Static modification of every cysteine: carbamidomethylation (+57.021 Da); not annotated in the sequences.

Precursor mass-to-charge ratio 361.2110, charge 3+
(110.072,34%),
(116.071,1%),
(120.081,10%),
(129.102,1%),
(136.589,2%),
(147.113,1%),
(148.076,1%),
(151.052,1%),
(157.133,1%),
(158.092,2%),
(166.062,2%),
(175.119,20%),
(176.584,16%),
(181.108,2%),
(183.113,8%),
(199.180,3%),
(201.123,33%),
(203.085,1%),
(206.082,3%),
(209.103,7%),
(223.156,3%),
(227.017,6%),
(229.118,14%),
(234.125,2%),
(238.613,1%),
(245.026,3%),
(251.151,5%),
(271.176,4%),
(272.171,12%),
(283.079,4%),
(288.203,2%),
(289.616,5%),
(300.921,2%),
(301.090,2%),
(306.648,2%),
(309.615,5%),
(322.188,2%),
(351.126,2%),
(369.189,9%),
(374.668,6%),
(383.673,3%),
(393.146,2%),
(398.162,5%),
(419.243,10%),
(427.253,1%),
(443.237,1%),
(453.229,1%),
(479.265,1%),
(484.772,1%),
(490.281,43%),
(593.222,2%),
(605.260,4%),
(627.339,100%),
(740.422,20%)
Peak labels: Imm-H (110.072), y1-NH3 (158.092), y1 (175.119), int. HA-CO (181.108), a2 (201.123), int. AM (203.085), int. HA (209.103), int. LH-CO (223.156), b2 (229.118), int. LH (251.151), y2-NH3 (271.176), y2 (288.203), int. LHA (322.188), y3 (419.243), y7++ (427.253), int. LHAM (453.229), y8++ (484.772), y4 (490.281), y5 (627.339), y6 (740.422)
Peptide call: LDLLHAMLR 0.99
PTMs: none
Share of listed intensity explained: 70%
Backbone bonds with an ion: 8 of 8
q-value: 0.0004
Protein: Alkylated DNA repair protein alkB homolog 8 (LOC118263392, A0A9R0F4A7)
Residues: 438-446
Measured neutral mass: 1080.611 Da

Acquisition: The study covers Spodoptera frugiperda and Trichoplusia ni. Recorded for this sample: strain: Sf21; material: cells; extract: tryptic peptides, high pH reversed-phase prefractionated; method: MaxQuant Andromeda peak list, HCD FTMS. Protease: trypsin. Fragment m/z values are singly charged equivalents where a charge could be assigned, and as recorded otherwise.